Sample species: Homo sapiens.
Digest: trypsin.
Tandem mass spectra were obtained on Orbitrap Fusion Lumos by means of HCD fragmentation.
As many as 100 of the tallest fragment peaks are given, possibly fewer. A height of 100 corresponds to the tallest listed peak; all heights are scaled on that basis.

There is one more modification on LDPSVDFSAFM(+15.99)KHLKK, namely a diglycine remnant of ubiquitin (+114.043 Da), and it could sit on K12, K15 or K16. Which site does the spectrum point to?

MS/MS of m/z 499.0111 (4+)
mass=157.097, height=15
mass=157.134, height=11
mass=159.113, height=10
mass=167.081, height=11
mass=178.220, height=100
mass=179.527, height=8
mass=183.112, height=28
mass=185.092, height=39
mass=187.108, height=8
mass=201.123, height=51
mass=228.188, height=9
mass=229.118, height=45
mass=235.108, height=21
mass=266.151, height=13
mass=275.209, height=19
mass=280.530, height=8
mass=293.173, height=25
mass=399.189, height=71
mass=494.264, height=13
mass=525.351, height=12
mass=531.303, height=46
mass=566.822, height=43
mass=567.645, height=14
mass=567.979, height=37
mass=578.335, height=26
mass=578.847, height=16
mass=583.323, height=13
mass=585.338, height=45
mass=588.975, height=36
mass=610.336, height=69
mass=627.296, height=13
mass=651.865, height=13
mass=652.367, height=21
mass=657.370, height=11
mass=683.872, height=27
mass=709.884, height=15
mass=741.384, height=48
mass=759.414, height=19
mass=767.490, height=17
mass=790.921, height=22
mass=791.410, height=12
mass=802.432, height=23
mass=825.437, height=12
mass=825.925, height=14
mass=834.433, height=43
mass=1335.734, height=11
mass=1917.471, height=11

Modified at K12: LDPSVDFSAFM(+15.99)K(+114.04)HLKK. For y2 at 275.209 and y4 at 525.351, K12 gives a match and placement on K15 gives none. Localization to K12 is in line with y2 at 275.209 and y4 at 525.351; localization to K16 is not.

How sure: firm
Peak assignments: 157.10 = PS-CO internal | 159.11 = SV-CO internal | 167.08 = PS-H2O internal | 185.09 = PS internal | 187.11 = SV internal | 201.12 = a2 | 229.12 = b2 | 235.11 = FS internal | 275.21 = y2 | 399.19 = DPSV internal | 494.26 = b5-H2O | 525.35 = y4 | 531.30 = y7++ | 566.82 = y8++ | 578.34 = y9-CH4SO++ | 588.98 = y14+++ | 610.34 = y9++ | 627.30 = b6 | 683.87 = y10++ | 741.38 = y11++ | 767.49 = y5 | 790.92 = y12++ | 802.43 = y13-CH4SO++ | 825.44 = y13-H2O++ | 825.93 = y13-NH3++ | 834.43 = y13++